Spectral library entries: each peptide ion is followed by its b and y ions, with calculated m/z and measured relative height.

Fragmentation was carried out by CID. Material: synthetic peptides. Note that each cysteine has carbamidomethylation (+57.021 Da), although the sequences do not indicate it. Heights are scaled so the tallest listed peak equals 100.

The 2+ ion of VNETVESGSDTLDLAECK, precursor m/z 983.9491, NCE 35
307.1435 15 y2
343.1612 5 b3
436.1860 24 y3
444.2089 15 b4
507.2232 37 y4
543.2773 17 b5
576.2661 5 y10²⁺
620.3073 27 y5
648.2928 2 y12²⁺
672.3199 12 b6
712.8141 5 y13²⁺
735.3342 73 y6
759.3519 15 b7
762.3483 2 y14²⁺
812.8722 5 y15²⁺
816.3734 7 b8
848.4182 22 y7
877.3935 32 y16²⁺
903.4054 17 b9
934.4149 20 y17²⁺
949.4659 37 y8
1018.4324 10 b10
1064.4928 32 y9
1119.4800 12 b11
1151.5249 29 y10
1208.5464 76 y11
1232.5641 22 b12
1295.5784 100 y12
1347.5911 12 b13
1424.6210 90 y13
1460.6750 22 b14
1523.6893 20 y14
1531.7123 27 b15
1624.7371 17 y15
1660.7548 12 b16

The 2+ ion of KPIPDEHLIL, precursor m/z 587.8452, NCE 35
226.1550 1 b2
245.1860 27 y2
339.2391 3 b3
409.2138 7 b7²⁺
465.7558 73 b8²⁺
495.3289 1 y4
522.2979 100 b9²⁺
523.7977 2 y9²⁺
551.3188 4 b5
624.3715 1 y5
817.4203 7 b7
836.4512 5 y7
930.5043 37 b8
949.5353 1 y8
1043.5884 3 b9
1046.5880 1 y9

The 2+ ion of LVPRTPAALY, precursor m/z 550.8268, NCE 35
182.0812 4 y1
213.1598 7 b2
295.1652 4 y2
403.7478 4 b8²⁺
444.7505 100 y8²⁺
460.2898 35 b9²⁺
494.2847 2 y9²⁺
534.2922 3 y5
567.3613 2 b5
735.4512 4 b7
806.4883 7 b8
888.4938 45 y8
919.5724 8 b9

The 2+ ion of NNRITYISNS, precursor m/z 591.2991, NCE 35
220.0928 4 y2
229.0931 3 b2
300.1666 1 b5²⁺
307.1248 26 y3
385.1942 6 b3
420.2089 16 y4
438.2403 7 b7²⁺
477.2562 6 y8²⁺
481.7563 4 b8²⁺
498.2783 17 b4
534.2776 13 y9²⁺
538.7778 15 b9²⁺
583.2722 24 y5
599.3260 18 b5
684.3199 10 y6
762.3893 34 b6
797.4039 5 y7
875.4734 100 b7
953.5051 2 y8
962.5054 16 b8

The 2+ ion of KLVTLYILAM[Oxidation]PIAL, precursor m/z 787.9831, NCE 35
341.2547 1 b3
413.2758 15 y4
442.3024 2 b4
472.8126 1 b8²⁺
555.3865 7 b5
560.3112 100 y5
581.8489 1 b10²⁺
630.3752 4 b11²⁺
631.3484 5 y6
686.9173 2 b12²⁺
718.4498 9 b6
722.4359 38 b13²⁺
744.4324 20 y7
831.5339 23 b7
857.5165 5 y8
944.6179 12 b8
1015.6550 12 b9
1020.5798 5 y9
1133.6639 2 y10
1162.6904 27 b10
1234.7115 2 y11

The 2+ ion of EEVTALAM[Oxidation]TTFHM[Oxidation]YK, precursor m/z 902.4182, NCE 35
310.1761 4 y2
358.1609 8 b3
457.2115 17 y3
530.2457 17 b5
581.2570 8 y9²⁺
594.2704 25 y4
637.7990 4 y10²⁺
643.3297 17 b6
673.3176 17 y11²⁺
674.3161 4 b12²⁺
714.3668 8 b7
723.8414 33 y12²⁺
741.3389 33 y5
773.3756 33 y13²⁺
829.3655 12 b14²⁺
837.8969 4 y14²⁺
842.3865 21 y6
861.4022 100 b8
943.4342 29 y7
962.4500 8 b9
1090.4696 33 y8
1161.5067 67 y9
1210.5660 17 b11
1274.5908 29 y10
1345.6279 17 y11
1347.6249 17 b12
1446.6755 8 y12
1494.6603 4 b13

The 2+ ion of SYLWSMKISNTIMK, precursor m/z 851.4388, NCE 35
251.1026 10 b2
278.1533 14 y2
364.1867 24 b3
391.2374 10 y3
448.7204 5 b7²⁺
492.2850 14 y4
505.2624 5 b8²⁺
533.2934 5 y9²⁺
550.2660 24 b4
576.8094 14 y10²⁺
605.7999 10 b10²⁺
606.3279 19 y5
637.2980 14 b5
656.3237 14 b11²⁺
669.8491 81 y11²⁺
693.3600 67 y6
712.8658 10 b12²⁺
726.3911 62 y12²⁺
768.3385 14 b6
778.3860 14 b13²⁺
806.4440 100 y7
807.9227 52 y13²⁺
896.4335 10 b7
934.5390 52 y8
1009.5176 48 b8
1065.5795 43 y9
1096.5496 14 b9
1152.6116 100 y10
1210.5925 5 b10
1311.6401 10 b11
1338.6908 38 y11
1424.7242 19 b12
1555.7648 14 b13

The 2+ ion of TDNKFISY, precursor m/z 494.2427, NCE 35
182.0812 47 y1
217.0819 12 b2
269.1132 83 y2
329.1840 2 y5²⁺
331.1248 4 b3
360.1898 1 b6²⁺
382.1973 6 y3
386.2054 2 y6²⁺
403.7058 16 b7²⁺
459.2198 7 b4
529.2657 6 y4
606.2882 7 b5
657.3607 8 y5
719.3723 100 b6
771.4036 26 y6
806.4043 64 b7
886.4305 2 y7

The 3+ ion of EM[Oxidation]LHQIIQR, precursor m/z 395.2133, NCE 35
175.1190 5 y1
208.6344 8 y3²⁺
264.1178 9 b4²⁺
265.1765 5 y4²⁺
277.0853 2 b2
303.1775 59 y2
328.1471 3 b5²⁺
329.2057 7 y5²⁺
384.6891 4 b6²⁺
397.7352 24 y6²⁺
416.2616 100 y3
454.2773 63 y7²⁺
527.2283 44 b4
529.3456 28 y4
657.4042 7 y5